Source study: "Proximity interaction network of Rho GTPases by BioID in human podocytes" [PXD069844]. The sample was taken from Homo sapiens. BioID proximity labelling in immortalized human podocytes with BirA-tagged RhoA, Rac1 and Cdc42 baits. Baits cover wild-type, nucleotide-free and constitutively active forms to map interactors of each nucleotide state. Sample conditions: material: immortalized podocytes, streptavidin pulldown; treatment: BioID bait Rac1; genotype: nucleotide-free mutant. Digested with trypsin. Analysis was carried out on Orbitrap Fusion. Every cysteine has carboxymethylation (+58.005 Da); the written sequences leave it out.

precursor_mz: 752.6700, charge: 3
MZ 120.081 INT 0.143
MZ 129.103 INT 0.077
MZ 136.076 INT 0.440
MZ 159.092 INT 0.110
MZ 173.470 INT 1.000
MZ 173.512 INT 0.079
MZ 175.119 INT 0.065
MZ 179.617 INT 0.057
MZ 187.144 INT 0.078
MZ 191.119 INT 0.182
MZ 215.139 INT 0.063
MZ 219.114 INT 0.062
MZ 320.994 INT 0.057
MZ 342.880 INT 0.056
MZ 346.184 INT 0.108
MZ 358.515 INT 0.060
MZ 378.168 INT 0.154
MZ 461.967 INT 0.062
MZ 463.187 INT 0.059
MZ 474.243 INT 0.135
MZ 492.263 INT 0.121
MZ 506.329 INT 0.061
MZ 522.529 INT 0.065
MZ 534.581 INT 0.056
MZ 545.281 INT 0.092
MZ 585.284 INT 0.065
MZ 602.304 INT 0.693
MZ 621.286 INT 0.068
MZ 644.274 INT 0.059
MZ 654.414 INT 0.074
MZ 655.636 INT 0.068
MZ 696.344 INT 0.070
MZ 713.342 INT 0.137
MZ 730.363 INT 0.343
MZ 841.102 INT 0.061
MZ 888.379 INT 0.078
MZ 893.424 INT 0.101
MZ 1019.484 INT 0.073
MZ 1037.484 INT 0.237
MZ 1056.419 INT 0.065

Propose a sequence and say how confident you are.
- AFEDWLNDDLGSYQGAQGNR 99%

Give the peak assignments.
175.12 is y1, 346.18 is y3, 474.24 is y4, 545.28 is y5, 602.30 is y6, 730.36 is y7, 893.42 is y8, 1037.48 is y10, 219.11 is b2, 463.19 is b4, 713.34 is y7-NH3, 191.12 is a2, 120.08 is F immonium, 136.08 is Y immonium, 159.09 is W immonium